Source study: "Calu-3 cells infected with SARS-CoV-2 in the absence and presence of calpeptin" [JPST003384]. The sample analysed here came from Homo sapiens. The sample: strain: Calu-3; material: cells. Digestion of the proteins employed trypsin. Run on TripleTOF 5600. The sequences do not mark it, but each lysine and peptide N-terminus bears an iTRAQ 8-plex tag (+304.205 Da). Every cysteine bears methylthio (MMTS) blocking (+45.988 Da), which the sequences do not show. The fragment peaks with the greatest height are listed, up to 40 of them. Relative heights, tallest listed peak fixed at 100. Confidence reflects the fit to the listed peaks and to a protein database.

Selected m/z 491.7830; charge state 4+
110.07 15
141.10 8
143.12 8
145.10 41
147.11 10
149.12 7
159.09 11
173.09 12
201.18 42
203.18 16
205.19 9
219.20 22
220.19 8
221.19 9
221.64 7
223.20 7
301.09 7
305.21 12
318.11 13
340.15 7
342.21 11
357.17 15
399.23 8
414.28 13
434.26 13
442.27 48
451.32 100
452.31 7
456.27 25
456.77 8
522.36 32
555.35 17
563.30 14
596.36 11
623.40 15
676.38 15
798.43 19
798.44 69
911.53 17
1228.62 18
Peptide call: HLQDLMEGLTAK, 99%
Modified residues: only the fixed ones; Calculated monoisotopic mass: 1963.1022 Da; Precursor mass error: +0.3 ppm; Explained intensity: 62%; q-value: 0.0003; Organism: Homo sapiens; Order taken from the database: M6-G8
Explained peaks:
| m/z | ion |
|---|---|
| 451.32 | y1 |
| 798.44 | b4 |
| 442.27 | b1 |
| 145.10 | int. TA-CO |
| 522.36 | y2 |
| 456.27 | b5²⁺ |
| 1228.62 | b8 |
| 555.35 | b2 |
| 911.53 | b5 |
| 623.40 | y3 |
| 110.07 | imm(H) |
| 414.28 | a1 |
| 318.11 | int. MEG |
| 305.21 | cleaved tag |
| 173.09 | int. TA |
| 342.21 | b3²⁺ |
| 221.64 | b1²⁺ |